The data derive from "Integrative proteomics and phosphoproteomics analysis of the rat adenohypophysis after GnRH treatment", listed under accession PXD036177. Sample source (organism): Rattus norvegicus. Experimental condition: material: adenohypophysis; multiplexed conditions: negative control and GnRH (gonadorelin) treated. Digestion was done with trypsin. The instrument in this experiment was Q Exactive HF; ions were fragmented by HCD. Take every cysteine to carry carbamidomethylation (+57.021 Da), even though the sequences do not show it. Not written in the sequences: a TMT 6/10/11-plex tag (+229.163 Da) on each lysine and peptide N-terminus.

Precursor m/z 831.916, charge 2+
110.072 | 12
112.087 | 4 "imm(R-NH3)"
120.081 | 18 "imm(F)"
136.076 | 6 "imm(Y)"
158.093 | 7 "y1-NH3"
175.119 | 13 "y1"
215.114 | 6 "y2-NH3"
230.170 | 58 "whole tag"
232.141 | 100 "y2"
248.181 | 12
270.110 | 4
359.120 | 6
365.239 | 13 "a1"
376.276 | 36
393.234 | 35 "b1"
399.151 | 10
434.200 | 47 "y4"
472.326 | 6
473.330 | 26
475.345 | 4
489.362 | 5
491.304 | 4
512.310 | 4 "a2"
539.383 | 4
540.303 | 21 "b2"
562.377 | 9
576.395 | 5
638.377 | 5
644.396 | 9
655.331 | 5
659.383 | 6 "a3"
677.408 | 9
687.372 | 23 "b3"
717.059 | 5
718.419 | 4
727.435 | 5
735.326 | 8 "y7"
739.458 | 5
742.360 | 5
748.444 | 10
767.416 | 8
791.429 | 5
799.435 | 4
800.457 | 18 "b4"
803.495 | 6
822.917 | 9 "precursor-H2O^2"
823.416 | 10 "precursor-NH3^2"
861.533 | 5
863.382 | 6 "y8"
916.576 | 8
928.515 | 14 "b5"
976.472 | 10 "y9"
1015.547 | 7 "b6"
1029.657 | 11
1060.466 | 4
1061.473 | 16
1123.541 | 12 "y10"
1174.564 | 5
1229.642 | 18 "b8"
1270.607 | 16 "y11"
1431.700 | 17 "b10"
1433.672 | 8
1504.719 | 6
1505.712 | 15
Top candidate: YFFLQSVDSDGR
ID confidence: 90%
Could also be: none in contention
Molecular formula: C73[13C]4H112N17[15N]O23
Theoretical neutral mass: 1661.8252 Da
Bond coverage: 9 of 11
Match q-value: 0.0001
Protein: Protein O-glucosyltransferase 3 (Poglut3, Q566E5)
Protein positions: 49-60
Stretches of unproven order: V7-D8, S9-D10